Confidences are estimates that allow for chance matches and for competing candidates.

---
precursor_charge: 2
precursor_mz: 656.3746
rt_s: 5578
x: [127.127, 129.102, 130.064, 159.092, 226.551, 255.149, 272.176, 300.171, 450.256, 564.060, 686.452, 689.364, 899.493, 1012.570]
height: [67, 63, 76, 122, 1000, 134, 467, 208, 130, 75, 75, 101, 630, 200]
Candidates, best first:
1. WLLPLLNGETR	90%
Calculated mass: 1310.7347 Da; Intensity explained: 55%; Bonds covered: 3 of 10; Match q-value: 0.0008
Interpreted peaks: {"899.493": "y8", "272.176": "a2", "300.171": "b2", "1012.570": "y9", "450.256": "y8++", "159.092": "Imm-W", "689.364": "y6"}

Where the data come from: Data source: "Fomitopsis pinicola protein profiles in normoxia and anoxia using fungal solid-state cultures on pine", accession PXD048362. Species sampled: Fomitopsis pinicola. Shotgun proteomics compared the brown-rot fungus Fomitopsis pinicola grown in solid-state culture on pine wood under normoxia (air) and anoxia (nitrogen). The aim was to characterise the molecular changes, including wood-degrading enzymes, induced by each atmosphere. Digested with trypsin. These spectra were measured on Orbitrap Exploris 480.